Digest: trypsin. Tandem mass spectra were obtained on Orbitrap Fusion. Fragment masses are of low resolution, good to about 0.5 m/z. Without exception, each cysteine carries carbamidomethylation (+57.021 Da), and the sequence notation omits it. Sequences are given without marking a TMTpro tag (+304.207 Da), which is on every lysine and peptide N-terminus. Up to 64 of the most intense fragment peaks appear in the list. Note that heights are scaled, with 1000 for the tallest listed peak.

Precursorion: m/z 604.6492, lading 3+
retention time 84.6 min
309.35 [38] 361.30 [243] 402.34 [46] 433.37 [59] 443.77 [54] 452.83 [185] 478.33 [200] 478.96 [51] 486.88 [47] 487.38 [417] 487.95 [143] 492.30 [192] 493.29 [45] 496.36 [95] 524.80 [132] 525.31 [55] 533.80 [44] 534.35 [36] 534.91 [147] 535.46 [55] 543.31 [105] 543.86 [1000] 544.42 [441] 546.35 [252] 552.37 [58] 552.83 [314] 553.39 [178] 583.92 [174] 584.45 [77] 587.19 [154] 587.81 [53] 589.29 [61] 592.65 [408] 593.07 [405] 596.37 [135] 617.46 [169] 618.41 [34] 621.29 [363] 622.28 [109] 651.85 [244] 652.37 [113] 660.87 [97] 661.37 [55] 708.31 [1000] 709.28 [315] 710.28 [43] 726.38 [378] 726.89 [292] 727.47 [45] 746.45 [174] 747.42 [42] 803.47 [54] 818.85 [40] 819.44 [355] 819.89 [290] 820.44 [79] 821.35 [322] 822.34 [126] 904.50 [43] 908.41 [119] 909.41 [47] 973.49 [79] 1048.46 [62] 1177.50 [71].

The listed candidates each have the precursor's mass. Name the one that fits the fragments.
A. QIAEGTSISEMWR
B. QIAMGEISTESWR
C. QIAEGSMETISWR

A. Looking at matched b and y ions, we get 13 for A, 4 for B and 7 for C.

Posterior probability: 99%
Fragment assignments: 361.30 -> y2, 433.37 -> b1, 443.77 -> b6-H2O^2, 452.83 -> b6^2, 487.38 -> b7-H2O^2, 492.30 -> y3, 493.29 -> y3+i, 496.36 -> b7^2 or y8-H2O^2, 524.80 -> y9-H2O^2, 533.80 -> y9^2, 543.86 -> b8-H2O^2, 546.35 -> b2, 552.83 -> b8^2, 596.37 -> b9^2, 617.46 -> b3, 618.41 -> b3+i, 621.29 -> y4, 622.28 -> y4+i, 651.85 -> b10-H2O^2, 660.87 -> b10^2, 708.31 -> y5, 709.28 -> y5+i, 726.38 -> b11^2, 746.45 -> b4, 747.42 -> b4+i, 803.47 -> b5, 819.44 -> b12^2, 821.35 -> y6, 822.34 -> y6+i, 904.50 -> b6, 908.41 -> y7, 909.41 -> y7+i, 973.49 -> b7-H2O, 1048.46 -> y9-H2O, 1177.50 -> y10-H2O